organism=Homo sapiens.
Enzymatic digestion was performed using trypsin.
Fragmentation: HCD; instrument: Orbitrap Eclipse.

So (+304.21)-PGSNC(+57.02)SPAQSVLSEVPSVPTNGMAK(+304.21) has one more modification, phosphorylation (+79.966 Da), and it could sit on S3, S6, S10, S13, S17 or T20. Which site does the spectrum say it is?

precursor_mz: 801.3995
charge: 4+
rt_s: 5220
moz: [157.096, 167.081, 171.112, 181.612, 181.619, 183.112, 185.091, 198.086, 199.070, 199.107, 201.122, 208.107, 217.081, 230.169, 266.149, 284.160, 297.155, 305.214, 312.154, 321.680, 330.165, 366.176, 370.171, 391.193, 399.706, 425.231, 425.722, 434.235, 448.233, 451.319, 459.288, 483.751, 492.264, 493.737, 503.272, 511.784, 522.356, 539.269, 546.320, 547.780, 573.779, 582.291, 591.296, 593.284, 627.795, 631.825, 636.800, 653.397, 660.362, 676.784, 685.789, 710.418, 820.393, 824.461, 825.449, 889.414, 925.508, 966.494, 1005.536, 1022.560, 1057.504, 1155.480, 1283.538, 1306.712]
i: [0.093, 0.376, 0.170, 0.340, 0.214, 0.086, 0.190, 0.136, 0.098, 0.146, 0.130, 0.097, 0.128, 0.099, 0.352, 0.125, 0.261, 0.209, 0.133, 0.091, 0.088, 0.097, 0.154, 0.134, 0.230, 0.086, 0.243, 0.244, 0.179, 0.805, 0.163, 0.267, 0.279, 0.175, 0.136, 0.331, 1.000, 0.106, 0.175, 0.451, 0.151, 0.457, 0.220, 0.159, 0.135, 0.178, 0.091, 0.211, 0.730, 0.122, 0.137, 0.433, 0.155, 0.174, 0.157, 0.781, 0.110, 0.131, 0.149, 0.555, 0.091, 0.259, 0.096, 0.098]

The position is S6, as in (+304.21)-PGSNC(+57.02)S(+79.97)PAQSVLSEVPSVPTNGMAK(+304.21). S6 fits b3 at 546.320, b4 at 660.362 and b5 at 820.393; the alternative, S3, fails to. b8 at 1155.480 and b9 at 1283.538 can be matched with the modification on S6, but not with it on S10. Checked against b8 at 1155.480 and b9 at 1283.538: S6 fits, no fit for S13.

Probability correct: 0.99
Annotation: y1 451.32 | y2 522.36 | y3 653.40 | y4 710.42 | y5 824.46 | y6 925.51 | y7 1022.56 | y7 2+ 511.78 | b2 459.29 | b3 546.32 | b4 660.36 | b5 820.39 | b8 1155.48 | b9 1283.54 | y7-NH3 1005.54 | y7-NH3 2+ 503.27 | b6-H3PO4 889.41 | b8-H3PO4 1057.50 | internal-PS-CO 157.10 | internal-PS-H2O 167.08 | internal-PT-CO 171.11 | internal-LS-H2O 183.11 | internal-PS 185.09 | internal-SE-H2O 199.07 | internal-PT 199.11 | internal-LS 201.12 | internal-SE 217.08 | internal-VPS-H2O 266.15 | internal-VPS 284.16 | internal-PAQ 297.16 | internal-LSE-H2O 312.15 | internal-LSE 330.17 | internal-PTNG 370.17 | intact tag 305.21